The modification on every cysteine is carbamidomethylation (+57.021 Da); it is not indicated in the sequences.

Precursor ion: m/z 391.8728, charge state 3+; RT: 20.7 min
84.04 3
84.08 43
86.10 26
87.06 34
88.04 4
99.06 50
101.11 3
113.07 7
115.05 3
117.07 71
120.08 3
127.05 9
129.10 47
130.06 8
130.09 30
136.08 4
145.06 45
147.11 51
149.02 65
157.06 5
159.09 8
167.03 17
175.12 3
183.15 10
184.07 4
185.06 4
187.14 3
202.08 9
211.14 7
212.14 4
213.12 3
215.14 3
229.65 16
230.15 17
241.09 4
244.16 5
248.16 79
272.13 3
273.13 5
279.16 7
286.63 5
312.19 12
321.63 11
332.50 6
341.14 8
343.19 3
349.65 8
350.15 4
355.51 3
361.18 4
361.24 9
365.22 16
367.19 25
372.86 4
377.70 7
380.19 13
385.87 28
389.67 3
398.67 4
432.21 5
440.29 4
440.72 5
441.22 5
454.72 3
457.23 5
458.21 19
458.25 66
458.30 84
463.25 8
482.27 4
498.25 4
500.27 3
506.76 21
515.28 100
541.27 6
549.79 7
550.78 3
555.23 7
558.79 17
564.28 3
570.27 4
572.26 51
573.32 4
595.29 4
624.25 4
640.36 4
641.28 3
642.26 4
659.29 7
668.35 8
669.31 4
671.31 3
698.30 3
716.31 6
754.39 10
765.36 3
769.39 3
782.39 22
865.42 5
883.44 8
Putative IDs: {"GSNWRDPITK": "confident, 99%"}
Modifications: none
Theoretical neutral mass: 1172.5938 Da
Mass error: +2.3 ppm
Backbone bonds with an ion: 9 of 9
Source protein: Pre-mRNA-splicing factor CWC22 homolog (CWC22, Q9HCG8)
Location: 774-783
Species: Homo sapiens
Neutral mass: 1172.597 Da
Ions assigned: 147.11 = y1; 248.16 = y2; 361.24 = y3; 458.30 = y4; 229.65 = y4²⁺; 573.32 = y5; 365.22 = y6²⁺; 458.25 = y7²⁺; 515.28 = y8²⁺; 558.79 = y9²⁺; 372.86 = y9³⁺; 145.06 = b2; 716.31 = b6; 129.10 = y1-H2O; 130.09 = y1-NH3; 230.15 = y2-H2O; 440.29 = y4-H2O; 506.76 = y8-NH3²⁺; 549.79 = y9-H2O²⁺; 127.05 = b2-H2O; 241.09 = b3-H2O; 698.30 = b6-H2O; 349.65 = b6-H2O²⁺; 350.15 = b6-NH3²⁺; 398.67 = b7-NH3²⁺; 454.72 = b8-H2O²⁺; 117.07 = a2; 385.87 = prec-H2O³⁺; 183.15 = internal PI-CO; 184.07 = internal SN-H2O; 187.14 = internal IT-CO; 202.08 = internal SN; 211.14 = internal PI; 215.14 = internal IT; 272.13 = internal RD; 312.19 = internal PIT; 343.19 = internal WR; 457.23 = internal NWR; 458.21 = internal WRD; 482.27 = internal RDPI; 572.26 = internal NWRD; 84.08 = imm(K-NH3); 86.10 = imm(L/I); 87.06 = imm(N); 88.04 = imm(D); 101.11 = imm(K); 159.09 = imm(W)

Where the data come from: Material from Homo sapiens was analysed. Conditions of this sample: strain: HEK293T; material: cells. The spectra were recorded with HCD fragmentation.